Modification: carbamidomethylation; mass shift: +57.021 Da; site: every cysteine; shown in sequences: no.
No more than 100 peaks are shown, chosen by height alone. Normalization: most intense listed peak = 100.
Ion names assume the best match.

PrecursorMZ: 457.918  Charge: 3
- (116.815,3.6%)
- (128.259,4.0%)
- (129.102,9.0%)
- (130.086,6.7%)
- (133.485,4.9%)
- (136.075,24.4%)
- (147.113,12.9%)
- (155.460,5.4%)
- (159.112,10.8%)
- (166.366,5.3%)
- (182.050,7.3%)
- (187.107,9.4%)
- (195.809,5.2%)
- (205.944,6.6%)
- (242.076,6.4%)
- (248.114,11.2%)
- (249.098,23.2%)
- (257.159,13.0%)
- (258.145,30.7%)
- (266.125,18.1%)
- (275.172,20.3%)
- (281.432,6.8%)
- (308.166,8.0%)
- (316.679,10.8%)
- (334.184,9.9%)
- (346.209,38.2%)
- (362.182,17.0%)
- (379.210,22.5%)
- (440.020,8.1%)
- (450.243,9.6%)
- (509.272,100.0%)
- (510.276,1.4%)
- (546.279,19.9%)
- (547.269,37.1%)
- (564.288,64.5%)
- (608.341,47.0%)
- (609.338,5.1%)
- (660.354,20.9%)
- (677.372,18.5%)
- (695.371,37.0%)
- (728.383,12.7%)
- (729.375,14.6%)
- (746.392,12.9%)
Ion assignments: 147.113 y1 +K, 275.172 y2 +Q, 346.209 y3 +A, 509.272 y4 +Y, 608.341 y5 +V, 695.371 y6 +S, 266.125 b2 +QH, 379.210 b3 +I, 450.243 b4 +A, 564.288 b5 +N, 677.372 b6 +L, 129.102 y1-H2O, 130.086 y1-NH3, 257.159 y2-H2O, 258.145 y2-NH3, 248.114 b2-H2O, 249.098 b2-NH3, 362.182 b3-NH3, 546.279 b5-H2O, 547.269 b5-NH3, 660.354 b6-NH3, 746.392 b7-H2O, 159.112 internal SV-CO, 187.107 internal SV, 136.075 Y immonium, 510.276 y4 isotope
Rank 1: QHIANLSVYAQK
How sure: almost certain
Also possible: none
Intensity explained: 84%; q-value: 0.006

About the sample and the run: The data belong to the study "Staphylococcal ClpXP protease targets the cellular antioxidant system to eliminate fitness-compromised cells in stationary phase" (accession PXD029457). Sample source (organism): Staphylococcus aureus. Enzyme used for proteolysis: trypsin. Analysis was carried out on Orbitrap Fusion Lumos.